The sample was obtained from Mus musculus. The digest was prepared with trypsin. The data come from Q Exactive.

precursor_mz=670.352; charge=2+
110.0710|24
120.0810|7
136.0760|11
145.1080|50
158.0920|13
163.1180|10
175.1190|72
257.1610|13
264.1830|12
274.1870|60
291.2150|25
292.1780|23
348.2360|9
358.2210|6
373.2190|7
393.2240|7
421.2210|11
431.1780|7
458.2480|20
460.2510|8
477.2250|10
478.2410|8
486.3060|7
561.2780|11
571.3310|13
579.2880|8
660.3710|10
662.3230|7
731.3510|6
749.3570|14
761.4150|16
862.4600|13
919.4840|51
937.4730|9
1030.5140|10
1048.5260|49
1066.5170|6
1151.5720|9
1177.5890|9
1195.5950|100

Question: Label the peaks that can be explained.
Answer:
175.1190	y1+ +R
274.1870	y2+ +V
460.2510	y4+ +GE
660.3710	y6+ +SL
761.4150	y7+ +T
862.4600	y8+ +T
919.4840	y9+ +G
1048.5260	y10+ +E
292.1780	b1+ +(itraq4)-F
421.2210	b2+ +E
478.2410	b3+ +G
579.2880	b4+ +T
937.4730	b8+
1066.5170	b9+ +E
158.0920	y1-NH3+
257.1610	y2-NH3+
1030.5140	y10-H2O+
561.2780	b4-H2O+
662.3230	b5-H2O+
749.3570	b6-H2O+
264.1830	a1+
393.2240	a2+
120.0810	imm(F)
145.1080	whole tag

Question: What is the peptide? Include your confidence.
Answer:
1) (itraq4)-FEGTTSLGEVR: confident

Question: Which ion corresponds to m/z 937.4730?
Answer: The ion observed at m/z 937.4730 is b8+. It represents the first 8 residues (FEGTTSLG), charge 1+.